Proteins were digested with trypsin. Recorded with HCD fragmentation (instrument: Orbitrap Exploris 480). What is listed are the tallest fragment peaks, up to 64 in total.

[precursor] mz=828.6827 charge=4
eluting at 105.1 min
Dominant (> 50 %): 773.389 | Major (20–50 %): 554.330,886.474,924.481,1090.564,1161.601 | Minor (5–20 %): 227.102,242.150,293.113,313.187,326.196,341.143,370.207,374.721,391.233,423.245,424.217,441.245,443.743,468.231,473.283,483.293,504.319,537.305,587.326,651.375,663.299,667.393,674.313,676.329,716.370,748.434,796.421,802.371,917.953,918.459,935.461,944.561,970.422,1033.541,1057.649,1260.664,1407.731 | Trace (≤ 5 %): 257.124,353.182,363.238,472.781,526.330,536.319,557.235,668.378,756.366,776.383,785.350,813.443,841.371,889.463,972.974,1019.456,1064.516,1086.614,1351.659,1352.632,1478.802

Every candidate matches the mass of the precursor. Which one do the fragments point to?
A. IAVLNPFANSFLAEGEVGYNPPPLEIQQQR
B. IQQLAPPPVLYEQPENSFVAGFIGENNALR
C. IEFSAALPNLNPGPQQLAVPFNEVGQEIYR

B. The number of matched b and y ions is 0 for A, 20 for B and 2 for C.

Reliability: firm
Annotated peaks: int PE (227.102), b(2) (242.150), int QQ (257.124), int YE (293.113), int QLA (313.187), int PEN (341.143), b(3)-NH3 (353.182), b(3) (370.207), int PPPV (391.233), int QQLA (441.245), y(8)^2 (443.743), y(4) (473.283), b(4) (483.293), int PPPVL (504.319), b(5)-H2O (536.319), b(5)-NH3 (537.305), b(5) (554.330), y(5) (587.326), b(6) (651.375), int PENSFV (674.313), y(6) (716.370), b(7) (748.434), y(7)-NH3 (756.366), y(7) (773.389), y(8) (886.474), y(17)^2 (917.953), y(17)^2 iso1 (918.459), b(9) (944.561), y(18)-H2O^2 (972.974), y(9) (1033.541), b(10) (1057.649), y(10) (1090.564), y(11) (1161.601), y(12) (1260.664), y(13) (1407.731)